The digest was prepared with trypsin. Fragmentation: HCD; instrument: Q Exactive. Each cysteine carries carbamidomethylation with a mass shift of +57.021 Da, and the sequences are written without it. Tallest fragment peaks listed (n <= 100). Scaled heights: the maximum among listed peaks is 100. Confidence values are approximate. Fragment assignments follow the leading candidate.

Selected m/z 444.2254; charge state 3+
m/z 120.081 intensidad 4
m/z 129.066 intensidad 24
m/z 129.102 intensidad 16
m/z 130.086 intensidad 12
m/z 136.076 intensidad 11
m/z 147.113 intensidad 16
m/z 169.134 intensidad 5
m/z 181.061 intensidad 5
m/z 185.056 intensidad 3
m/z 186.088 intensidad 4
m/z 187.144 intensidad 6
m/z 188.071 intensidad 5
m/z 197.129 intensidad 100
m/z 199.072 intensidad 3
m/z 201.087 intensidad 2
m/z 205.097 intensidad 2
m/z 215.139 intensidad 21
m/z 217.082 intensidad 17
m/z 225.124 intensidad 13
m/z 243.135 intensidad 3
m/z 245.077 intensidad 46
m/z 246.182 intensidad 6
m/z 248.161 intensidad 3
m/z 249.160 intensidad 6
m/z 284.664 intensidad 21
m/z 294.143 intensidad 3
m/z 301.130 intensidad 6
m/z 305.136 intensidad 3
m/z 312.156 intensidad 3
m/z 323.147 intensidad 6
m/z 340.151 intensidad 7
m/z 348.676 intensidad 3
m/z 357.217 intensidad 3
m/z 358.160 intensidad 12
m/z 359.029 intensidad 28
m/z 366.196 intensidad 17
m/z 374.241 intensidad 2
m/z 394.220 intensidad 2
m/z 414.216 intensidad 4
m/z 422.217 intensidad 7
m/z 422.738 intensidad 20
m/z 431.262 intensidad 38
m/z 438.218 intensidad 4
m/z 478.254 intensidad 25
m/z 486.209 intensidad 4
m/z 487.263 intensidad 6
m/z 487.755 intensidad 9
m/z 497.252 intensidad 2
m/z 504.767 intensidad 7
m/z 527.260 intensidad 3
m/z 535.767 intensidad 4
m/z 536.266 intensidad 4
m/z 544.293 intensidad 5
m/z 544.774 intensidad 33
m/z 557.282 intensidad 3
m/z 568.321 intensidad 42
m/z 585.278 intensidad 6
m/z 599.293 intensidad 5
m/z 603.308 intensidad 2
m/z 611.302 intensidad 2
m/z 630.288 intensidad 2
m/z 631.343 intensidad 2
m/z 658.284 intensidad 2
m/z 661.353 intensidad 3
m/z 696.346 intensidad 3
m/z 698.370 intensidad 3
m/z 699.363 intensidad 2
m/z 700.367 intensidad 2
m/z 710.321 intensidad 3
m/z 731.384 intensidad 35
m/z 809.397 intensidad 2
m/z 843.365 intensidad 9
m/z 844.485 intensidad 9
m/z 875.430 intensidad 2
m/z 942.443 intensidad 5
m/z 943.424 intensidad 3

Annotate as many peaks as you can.
129.10 y1-H2O, 130.09 y1-NH3, 136.08 imm(Y), 147.11 y1, 186.09 int. GQ, 215.14 a2, 217.08 int. DE-CO, 225.12 b2-H2O, 243.14 b2, 245.08 int. DE, 246.18 y2, 284.66 y5^2, 301.13 int. YH, 323.15 int. HGQ, 340.15 b3-H2O, 357.22 y3-NH3, 358.16 b3, 366.20 y6^2, 374.24 y3, 414.22 int. LYH, 422.22 int. HGQV, 422.74 y7^2, 431.26 y4, 478.25 y8-H2O^2, 486.21 int. YHGQ, 487.26 y8^2, 535.77 y9-H2O^2, 536.27 y9-H2O^2 isotope, 544.77 y9^2, 568.32 y5, 731.38 y6

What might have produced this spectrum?
1. EIDELYHGQVK | 99%

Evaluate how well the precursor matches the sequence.
Calculated m/z 444.2261 implies an error of -1.6 ppm.